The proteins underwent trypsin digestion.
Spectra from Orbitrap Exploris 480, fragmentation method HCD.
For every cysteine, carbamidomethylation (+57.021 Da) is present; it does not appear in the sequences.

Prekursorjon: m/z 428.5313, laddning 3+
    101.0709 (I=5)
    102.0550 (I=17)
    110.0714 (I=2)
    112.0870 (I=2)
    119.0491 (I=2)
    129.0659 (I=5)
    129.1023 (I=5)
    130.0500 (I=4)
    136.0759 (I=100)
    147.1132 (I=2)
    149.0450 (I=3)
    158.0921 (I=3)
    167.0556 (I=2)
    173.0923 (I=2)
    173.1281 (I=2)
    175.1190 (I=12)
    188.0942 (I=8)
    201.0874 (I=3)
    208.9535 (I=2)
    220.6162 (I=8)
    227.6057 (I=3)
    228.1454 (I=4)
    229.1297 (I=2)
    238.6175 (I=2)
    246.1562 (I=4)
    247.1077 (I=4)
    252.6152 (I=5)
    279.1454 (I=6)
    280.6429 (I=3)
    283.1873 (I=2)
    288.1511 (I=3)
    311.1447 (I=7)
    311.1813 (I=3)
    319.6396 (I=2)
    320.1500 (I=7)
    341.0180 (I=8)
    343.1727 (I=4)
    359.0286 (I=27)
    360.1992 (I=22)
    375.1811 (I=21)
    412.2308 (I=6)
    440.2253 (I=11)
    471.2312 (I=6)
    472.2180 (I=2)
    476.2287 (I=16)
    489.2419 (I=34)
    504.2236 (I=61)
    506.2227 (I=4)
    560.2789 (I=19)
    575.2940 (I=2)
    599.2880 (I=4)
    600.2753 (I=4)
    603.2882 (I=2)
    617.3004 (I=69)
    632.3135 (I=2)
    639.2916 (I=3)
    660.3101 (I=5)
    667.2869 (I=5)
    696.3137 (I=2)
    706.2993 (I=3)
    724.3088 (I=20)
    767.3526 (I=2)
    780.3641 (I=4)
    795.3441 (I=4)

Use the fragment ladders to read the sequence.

Taking the precursor at m/z 428.5313 with its charge of 3+, we get a neutral mass of 1282.572 Da.

y ladder as read from the C-terminus, with water plus a proton (19.018) as the base:
y1 175.1190: +156.1012 = R
y2 246.1562: +71.0372 = A
y3 360.1992: +114.0430 = N
y4 489.2419: +129.0427 = E
y5 560.2789: +71.0370 = A
y6 617.3004: +57.0215 = G
y7 780.3641: +163.0637 = Y
Last y ion to MH+: 503.22 = a gap, not read here

b ions read from the N-terminal end; the starting point is a proton (1.007):
b2 228.1454: +227.1381 = a gap consistent with A + R, or L/I + N, or Q + V
b3 375.1811: +147.0357 = M(+15.99)
b4 504.2236: +129.0425 = E
b5 667.2869: +163.0633 = Y
b6 724.3088: +57.0219 = G
b7 795.3441: +71.0353 = A

Putting the steps together: [227.1381]M(ox)EYGAENAR. This is not a full sequence.

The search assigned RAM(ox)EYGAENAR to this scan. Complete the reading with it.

The gap of 227.1381 is RA, calculated 227.138.
Calculated mass 1282.572 Da; observed 1282.572 Da.

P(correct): 0.99
Fragment assignments: 175.12 [y1]; 246.16 [y2]; 360.20 [y3]; 489.24 [y4]; 560.28 [y5]; 280.64 [y5++]; 617.30 [y6]; 780.36 [y7]; 228.15 [b2]; 375.18 [b3]; 188.09 [b3++]; 504.22 [b4]; 252.62 [b4++]; 667.29 [b5]; 724.31 [b6]; 795.34 [b7]; 158.09 [y1-NH3]; 229.13 [y2-NH3]; 343.17 [y3-NH3]; 471.23 [y4-H2O]; 472.22 [y4-NH3]; 599.29 [y6-H2O]; 600.28 [y6-NH3]; 311.18 [b3-CH4SO]; 440.23 [b4-CH4SO]; 603.29 [b5-CH4SO]; 660.31 [b6-CH4SO]; 706.30 [b6-H2O]; 476.23 [a4]; 639.29 [a5]; 696.31 [a6]; 767.35 [a7]; 101.07 [int(GA-CO)]; 129.07 [int(GA)]; 173.09 [int(AE-CO)]; 201.09 [int(AE)]; 102.06 [Imm-E]; 112.09 [Imm-R-NH3]; 136.08 [Imm-Y]